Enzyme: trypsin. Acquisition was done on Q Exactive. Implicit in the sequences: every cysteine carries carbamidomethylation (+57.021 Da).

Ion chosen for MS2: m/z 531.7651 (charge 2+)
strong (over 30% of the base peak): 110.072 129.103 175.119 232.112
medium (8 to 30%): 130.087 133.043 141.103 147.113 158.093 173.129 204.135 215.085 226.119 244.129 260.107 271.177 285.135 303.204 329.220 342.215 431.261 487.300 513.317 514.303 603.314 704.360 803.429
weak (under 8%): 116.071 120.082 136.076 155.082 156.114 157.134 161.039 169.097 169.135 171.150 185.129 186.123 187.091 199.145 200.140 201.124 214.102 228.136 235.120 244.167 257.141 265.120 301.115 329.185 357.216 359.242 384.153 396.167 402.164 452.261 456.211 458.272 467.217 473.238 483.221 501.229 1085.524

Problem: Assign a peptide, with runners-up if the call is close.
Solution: CVVTGDGAVGK, high

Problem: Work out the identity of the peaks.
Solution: {"y1": 147.113, "y2": 204.135, "y3": 303.204, "y5": 431.261, "y7": 603.314, "y8": 704.360, "y9": 803.429, "b2": 260.107, "y1-H2O": 129.103, "y1-NH3": 130.087, "y2-H2O": 186.123, "y4-NH3": 357.216, "a1": 133.043, "a2": 232.112, "int. GAV": 228.136, "int. GDGA": 301.115}

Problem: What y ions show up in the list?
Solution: y1, y2, y3, y5, y7, y8 and y9.

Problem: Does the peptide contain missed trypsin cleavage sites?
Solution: Missed sites: 0.